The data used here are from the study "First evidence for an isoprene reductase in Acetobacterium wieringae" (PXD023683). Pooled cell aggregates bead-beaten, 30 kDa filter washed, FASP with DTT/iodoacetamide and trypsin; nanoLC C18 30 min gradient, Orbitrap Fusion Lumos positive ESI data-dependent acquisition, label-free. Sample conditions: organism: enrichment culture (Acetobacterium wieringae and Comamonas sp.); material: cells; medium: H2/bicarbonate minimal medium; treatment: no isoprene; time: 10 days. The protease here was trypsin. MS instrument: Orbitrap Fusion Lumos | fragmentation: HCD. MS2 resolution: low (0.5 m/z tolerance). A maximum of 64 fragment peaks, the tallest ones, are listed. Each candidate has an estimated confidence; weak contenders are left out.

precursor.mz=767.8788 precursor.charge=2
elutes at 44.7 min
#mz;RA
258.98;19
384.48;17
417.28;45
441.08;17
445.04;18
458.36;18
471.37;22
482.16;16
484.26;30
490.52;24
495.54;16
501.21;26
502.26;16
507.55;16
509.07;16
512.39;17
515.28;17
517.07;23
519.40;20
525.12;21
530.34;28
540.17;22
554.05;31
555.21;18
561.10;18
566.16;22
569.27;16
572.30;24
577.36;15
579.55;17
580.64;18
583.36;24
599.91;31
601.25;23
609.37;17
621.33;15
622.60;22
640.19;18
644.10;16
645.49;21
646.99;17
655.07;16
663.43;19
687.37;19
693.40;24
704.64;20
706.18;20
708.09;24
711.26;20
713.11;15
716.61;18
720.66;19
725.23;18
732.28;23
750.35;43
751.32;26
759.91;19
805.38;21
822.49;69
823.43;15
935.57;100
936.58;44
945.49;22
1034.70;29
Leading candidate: (carb)-NNDNVIEYILER, 80% or anything else, 20%
Measured neutral mass: 1533.743 Da
Peak labels:
m/z 417.28: y_3
m/z 530.34: y_4
m/z 693.40: y_5
m/z 822.49: y_6
m/z 935.57: y_7
m/z 1034.70: y_8
m/z 501.21: b_4
m/z 512.39: y_4-H2O
m/z 484.26: b_4-NH3
m/z 572.30: a_5
m/z 823.43: y_6 M+1
m/z 936.58: y_7 M+1